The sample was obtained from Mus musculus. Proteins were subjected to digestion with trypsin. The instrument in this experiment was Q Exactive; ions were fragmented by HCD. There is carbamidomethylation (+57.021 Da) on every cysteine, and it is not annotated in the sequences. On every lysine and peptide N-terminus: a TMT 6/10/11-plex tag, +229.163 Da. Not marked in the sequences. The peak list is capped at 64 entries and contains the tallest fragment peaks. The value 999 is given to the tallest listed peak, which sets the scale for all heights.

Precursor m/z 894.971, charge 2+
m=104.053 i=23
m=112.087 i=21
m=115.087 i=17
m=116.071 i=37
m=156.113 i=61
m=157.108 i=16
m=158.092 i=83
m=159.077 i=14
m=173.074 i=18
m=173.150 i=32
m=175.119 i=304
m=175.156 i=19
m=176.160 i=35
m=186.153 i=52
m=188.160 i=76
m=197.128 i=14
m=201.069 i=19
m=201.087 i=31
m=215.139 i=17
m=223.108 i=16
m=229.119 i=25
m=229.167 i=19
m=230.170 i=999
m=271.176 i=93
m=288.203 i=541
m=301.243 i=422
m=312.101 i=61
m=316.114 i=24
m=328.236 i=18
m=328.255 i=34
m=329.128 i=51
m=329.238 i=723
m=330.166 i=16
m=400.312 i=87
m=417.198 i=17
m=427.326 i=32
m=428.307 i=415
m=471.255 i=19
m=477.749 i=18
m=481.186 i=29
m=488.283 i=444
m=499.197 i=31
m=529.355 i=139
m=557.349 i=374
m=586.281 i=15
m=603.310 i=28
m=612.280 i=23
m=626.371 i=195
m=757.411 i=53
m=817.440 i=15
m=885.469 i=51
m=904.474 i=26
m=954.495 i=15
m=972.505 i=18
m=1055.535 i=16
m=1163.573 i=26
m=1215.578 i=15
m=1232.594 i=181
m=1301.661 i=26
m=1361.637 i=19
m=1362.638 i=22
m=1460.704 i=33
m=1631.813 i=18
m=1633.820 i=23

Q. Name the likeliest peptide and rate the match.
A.
1) VVES(-h2o)MQSTLDAEIR | strong, 90%

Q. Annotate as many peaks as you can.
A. y1 at 175.119; y2 at 288.203; y4 at 488.283; y5 at 603.310; y7 at 817.440; y8 at 904.474; y10 at 1163.573; y11 at 1232.594; y12 at 1361.637; y13 at 1460.704; b1 at 329.238; b2 at 428.307; b3 at 557.349; b4 at 626.371; b5 at 757.411; b6 at 885.469; b7 at 972.505; b10 at 1301.661; y1-18 at 157.108; y1-17 at 158.092; y2-17 at 271.176; y4-17 at 471.255; y5-17 at 586.281; b7-18 at 954.495; b8-18 at 1055.535; a1 at 301.243; a2 at 400.312; a3 at 529.355; internal S(-h2o)M-28 at 173.074; internal TL-18 at 197.128; internal S(-h2o)M at 201.069; internal AE at 201.087; internal TL at 215.139; internal VE at 229.119; internal DAE at 316.114; internal S(-h2o)MQ at 329.128; internal TLD at 330.166; internal STLD at 417.198; immonium M at 104.053; immonium R-17 at 112.087; whole tag at 230.170; y12 isotope at 1362.638

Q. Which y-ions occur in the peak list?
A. y1, y2, y4, y5, y7, y8, y10, y11, y12 and y13.

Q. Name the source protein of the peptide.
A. Myosin-2 (Myh2, G3UW82), residues 1600 to 1613 (other genes whose proteins hold it: 3).

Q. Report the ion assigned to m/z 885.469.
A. For m/z 885.469, the assignment is b6: the first 6 residues (VVESMQ), charge 1+.